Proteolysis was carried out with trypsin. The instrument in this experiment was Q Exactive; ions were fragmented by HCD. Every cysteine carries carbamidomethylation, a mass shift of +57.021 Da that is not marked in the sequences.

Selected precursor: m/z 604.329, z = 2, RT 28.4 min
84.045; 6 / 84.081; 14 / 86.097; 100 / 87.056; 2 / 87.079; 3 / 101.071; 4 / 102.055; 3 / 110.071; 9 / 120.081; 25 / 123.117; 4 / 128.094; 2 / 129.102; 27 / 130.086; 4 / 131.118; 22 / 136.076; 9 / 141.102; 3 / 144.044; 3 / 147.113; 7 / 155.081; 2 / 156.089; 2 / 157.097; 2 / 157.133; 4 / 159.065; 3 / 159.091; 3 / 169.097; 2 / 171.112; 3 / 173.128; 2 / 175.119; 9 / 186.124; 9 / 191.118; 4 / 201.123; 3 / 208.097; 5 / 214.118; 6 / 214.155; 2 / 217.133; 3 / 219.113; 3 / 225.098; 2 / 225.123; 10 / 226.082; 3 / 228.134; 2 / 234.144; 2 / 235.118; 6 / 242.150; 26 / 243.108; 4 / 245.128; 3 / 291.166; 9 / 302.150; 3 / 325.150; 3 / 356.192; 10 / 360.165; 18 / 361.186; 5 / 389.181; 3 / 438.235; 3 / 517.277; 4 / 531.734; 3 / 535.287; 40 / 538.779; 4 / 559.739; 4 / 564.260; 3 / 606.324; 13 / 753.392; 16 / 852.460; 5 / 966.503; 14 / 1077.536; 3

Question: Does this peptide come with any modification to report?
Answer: No modification to report.

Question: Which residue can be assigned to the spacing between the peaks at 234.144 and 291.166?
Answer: Taking the difference yields 57.022, in agreement with glycine (G), residue mass 57.021.

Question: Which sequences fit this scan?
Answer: IQNVFAPFGSK
Probability: 0.99
Competing matches: none close

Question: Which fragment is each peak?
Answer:
86.097,immonium L/I
535.287,y5
129.102,y1-18
242.150,b2
120.081,immonium F
753.392,y7
84.081,immonium K-17
966.503,y9
606.324,y6
356.192,b3
225.123,b2-17
291.166,y3
186.124,NV-28 internal
147.113,y1
214.118,NV internal
84.045,immonium Q-17
852.460,y8
361.186,NVF internal
191.118,FA-28 internal
243.108,QN internal
101.071,immonium Q
538.779,y10-18^2+
130.086,y1-17
517.277,y5-18
217.133,PF-28 internal
389.181,PFGS internal
438.235,y4
1077.536,y10-17
302.150,PFG internal
245.128,PF internal
141.102,AP-28 internal
219.113,FA internal
87.056,immonium N
214.155,a2
169.097,AP internal
234.144,y2

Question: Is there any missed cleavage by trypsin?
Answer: No site was missed.

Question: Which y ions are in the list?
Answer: y1, y2, y3, y4, y5, y6, y7, y8 and y9.

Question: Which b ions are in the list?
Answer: b2 and b3.